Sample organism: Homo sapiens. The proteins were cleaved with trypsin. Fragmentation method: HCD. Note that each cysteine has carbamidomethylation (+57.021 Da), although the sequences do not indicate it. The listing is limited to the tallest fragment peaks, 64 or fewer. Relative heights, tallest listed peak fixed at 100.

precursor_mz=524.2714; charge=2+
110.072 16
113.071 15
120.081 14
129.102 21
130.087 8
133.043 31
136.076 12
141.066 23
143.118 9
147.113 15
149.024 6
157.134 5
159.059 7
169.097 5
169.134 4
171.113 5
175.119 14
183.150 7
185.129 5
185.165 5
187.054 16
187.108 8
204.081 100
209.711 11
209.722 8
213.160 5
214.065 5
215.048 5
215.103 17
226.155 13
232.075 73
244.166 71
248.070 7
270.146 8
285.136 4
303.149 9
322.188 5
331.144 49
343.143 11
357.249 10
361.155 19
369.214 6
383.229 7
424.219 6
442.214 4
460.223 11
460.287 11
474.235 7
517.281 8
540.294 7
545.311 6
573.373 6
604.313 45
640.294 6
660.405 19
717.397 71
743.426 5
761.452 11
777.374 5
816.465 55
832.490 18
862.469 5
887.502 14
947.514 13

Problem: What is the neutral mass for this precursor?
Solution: Subtract 1.00728 from the m/z and multiply the result by 2: 1046.528 Da.

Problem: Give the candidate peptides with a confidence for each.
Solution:
* CAVLSCLPK, 99%

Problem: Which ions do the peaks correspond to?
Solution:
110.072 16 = unassigned
113.071 15 = unassigned
120.081 14 = unassigned
129.102 21 = y1-H2O+
130.087 8 = y1-NH3+
133.043 31 = a1+
136.076 12 = unassigned
141.066 23 = unassigned
143.118 9 = int(AV-CO)
147.113 15 = y1+
149.024 6 = unassigned
157.134 5 = unassigned
159.059 7 = unassigned
169.097 5 = unassigned
169.134 4 = unassigned
171.113 5 = int(AV)
175.119 14 = unassigned
183.150 7 = unassigned
185.129 5 = unassigned
185.165 5 = int(VL-CO)
187.054 16 = unassigned
187.108 8 = unassigned
204.081 100 = a2+
209.711 11 = unassigned
209.722 8 = unassigned
213.160 5 = int(VL)
214.065 5 = b2-H2O+
215.048 5 = unassigned
215.103 17 = unassigned
226.155 13 = y2-H2O+
232.075 73 = b2+
244.166 71 = y2+
248.070 7 = int(SC)
270.146 8 = unassigned
285.136 4 = unassigned
303.149 9 = a3+
322.188 5 = unassigned
331.144 49 = b3+
343.143 11 = int(LSC-H2O)
357.249 10 = y3+
361.155 19 = int(LSC)
369.214 6 = unassigned
383.229 7 = unassigned
424.219 6 = unassigned
442.214 4 = unassigned
460.223 11 = int(VLSC)
460.287 11 = unassigned
474.235 7 = int(LSCL)
517.281 8 = y4+
540.294 7 = unassigned
545.311 6 = unassigned
573.373 6 = unassigned
604.313 45 = y5+
640.294 6 = unassigned
660.405 19 = unassigned
717.397 71 = y6+
743.426 5 = unassigned
761.452 11 = unassigned
777.374 5 = unassigned
816.465 55 = y7+
832.490 18 = unassigned
862.469 5 = unassigned
887.502 14 = y8+
947.514 13 = unassigned

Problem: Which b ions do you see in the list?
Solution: b2 and b3.

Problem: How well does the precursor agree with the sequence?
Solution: Taking 524.2699 as the calculated m/z, the error equals +2.8 ppm.

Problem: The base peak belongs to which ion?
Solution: Peak m/z 204.081 -> a2+: the first 2 residues (CA), charge 1+, minus CO.